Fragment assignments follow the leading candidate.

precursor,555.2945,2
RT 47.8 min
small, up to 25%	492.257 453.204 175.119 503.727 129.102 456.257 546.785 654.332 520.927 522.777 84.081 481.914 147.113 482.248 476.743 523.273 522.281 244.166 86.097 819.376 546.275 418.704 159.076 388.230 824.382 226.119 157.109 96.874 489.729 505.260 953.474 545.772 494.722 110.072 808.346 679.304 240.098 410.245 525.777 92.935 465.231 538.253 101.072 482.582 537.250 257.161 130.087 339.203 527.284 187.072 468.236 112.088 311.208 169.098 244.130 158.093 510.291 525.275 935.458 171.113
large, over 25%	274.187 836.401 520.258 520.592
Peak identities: 175.119: y1 +R, 274.187: y2 +V, 654.332: y6, 953.474: y9 +ALD, 456.257: b4, 836.401: b8, 418.704: b8²⁺, 468.236: b9²⁺ +V, 157.109: y1-H2O, 158.093: y1-NH3, 257.161: y2-NH3, 819.376: b8-NH3, 546.785: precursor-NH3²⁺, 159.076: int. DA-CO, 187.072: int. DA, 86.097: immonium L/I, 110.072: immonium H, 112.088: immonium R-NH3
Ranking:
- RALDAGHDVR, 99%
PTMs: none | Formula: C45H76N18O15 | Monoisotopic mass: 1108.5738 Da | Share of listed intensity explained: 46% | Observed mass: 1108.574 Da

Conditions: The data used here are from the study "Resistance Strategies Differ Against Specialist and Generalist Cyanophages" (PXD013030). Sample details: organism: Synechococcus; treatment: cyanophage infection. Proteolysis was carried out with trypsin. Fragmentation: HCD; instrument: Q Exactive.